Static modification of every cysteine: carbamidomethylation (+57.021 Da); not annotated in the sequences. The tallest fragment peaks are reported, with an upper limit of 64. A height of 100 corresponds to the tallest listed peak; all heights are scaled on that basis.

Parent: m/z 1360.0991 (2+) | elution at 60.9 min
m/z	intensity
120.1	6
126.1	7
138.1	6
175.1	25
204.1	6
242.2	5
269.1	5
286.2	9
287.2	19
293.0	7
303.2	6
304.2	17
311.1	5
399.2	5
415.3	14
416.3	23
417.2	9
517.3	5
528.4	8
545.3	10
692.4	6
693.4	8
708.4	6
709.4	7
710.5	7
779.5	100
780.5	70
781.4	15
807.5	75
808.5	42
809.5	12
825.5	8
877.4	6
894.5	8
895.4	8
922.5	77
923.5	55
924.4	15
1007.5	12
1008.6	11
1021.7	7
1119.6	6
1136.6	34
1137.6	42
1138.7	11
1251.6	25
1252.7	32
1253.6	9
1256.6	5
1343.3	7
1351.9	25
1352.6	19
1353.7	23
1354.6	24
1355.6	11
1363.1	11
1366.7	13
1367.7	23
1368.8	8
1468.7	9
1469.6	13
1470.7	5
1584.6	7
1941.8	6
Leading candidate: FRQIFDDVCGDDDEIDAYELQR
Estimated probability: 99%
Other candidates: none close
Molecular formula: C116H171N31O43S
Monoisotopic mass: 2718.1868 Da
Error: -1.1 ppm
Intensity explained: 61%
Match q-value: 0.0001
Observed mass: 2718.184 Da
Annotation:
175.1 → y1
286.2 → b2-H2O or y2-NH3
287.2 → b2-NH3
303.2 → y2
304.2 → b2
399.2 → y3-NH3
415.3 → b3-NH3
416.3 → y3
517.3 → a4
545.3 → y4 or b4
692.4 → b5
708.4 → y5
779.5 → y6
807.5 → b6
808.5 → b6 iso1
877.4 → y7-NH3
894.5 → y7
922.5 → b7
923.5 → b7 iso1
1007.5 → y8
1021.7 → b8
1119.6 → y9-NH3
1136.6 → y9
1251.6 → y10
1351.9 → precursor-NH3++
1353.7 → b11
1354.6 → b11 iso1
1366.7 → y11
1468.7 → b12

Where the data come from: The biological source of the sample is Exaiptasia diaphana. Conditions of this sample: material: host tissue fraction (symbionts removed). Cleavage enzyme: trypsin. Which instrument and fragmentation? Orbitrap Fusion Lumos and HCD. Fragment tolerance: 0.5 m/z.